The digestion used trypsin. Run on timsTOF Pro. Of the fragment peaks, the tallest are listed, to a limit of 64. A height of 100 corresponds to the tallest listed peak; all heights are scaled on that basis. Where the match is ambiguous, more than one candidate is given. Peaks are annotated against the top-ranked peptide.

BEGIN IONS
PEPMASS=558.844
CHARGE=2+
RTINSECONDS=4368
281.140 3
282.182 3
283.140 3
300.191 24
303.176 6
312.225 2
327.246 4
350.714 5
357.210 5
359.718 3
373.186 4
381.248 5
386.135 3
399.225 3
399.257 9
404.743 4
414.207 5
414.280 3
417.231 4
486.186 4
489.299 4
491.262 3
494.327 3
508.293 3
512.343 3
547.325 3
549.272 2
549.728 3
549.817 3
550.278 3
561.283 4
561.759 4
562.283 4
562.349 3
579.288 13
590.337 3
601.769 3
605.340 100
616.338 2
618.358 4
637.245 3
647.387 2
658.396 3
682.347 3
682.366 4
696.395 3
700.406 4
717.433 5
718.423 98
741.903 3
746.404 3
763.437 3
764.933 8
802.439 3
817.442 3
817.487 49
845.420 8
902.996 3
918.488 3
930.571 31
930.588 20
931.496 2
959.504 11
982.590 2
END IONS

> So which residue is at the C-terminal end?
Arginine [R].

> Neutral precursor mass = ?
1115.673 Da, where the mass equals 2 times (m/z − 1.00728).

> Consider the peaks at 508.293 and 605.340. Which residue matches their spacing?
Gap: 97.047 | Match: proline (P) | Residue mass: 97.053

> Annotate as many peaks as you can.
y4 at 508.293, y5 at 605.340, y5++ at 303.176, y6 at 718.423, y6++ at 359.718, y7 at 817.487, y8 at 930.571, b3 at 300.191, b4 at 399.257, b5 at 512.343, y4-NH3 at 491.262, b3-H2O at 282.182, b4-H2O at 381.248, b5-H2O at 494.327, internal-VLV at 312.225

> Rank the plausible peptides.
SVLVLPLGYR (very high)

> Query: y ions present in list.
y4, y5, y6, y7 and y8.

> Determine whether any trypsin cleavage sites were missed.
Zero missed sites.

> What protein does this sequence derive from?
Nitroreductase (SAMN05444388_11470, A0A1M5UNL2), residues 176 to 185.

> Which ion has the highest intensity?
m/z 605.340 corresponds to y5, i.e. the last 5 residues (PLGYR), charge 1+.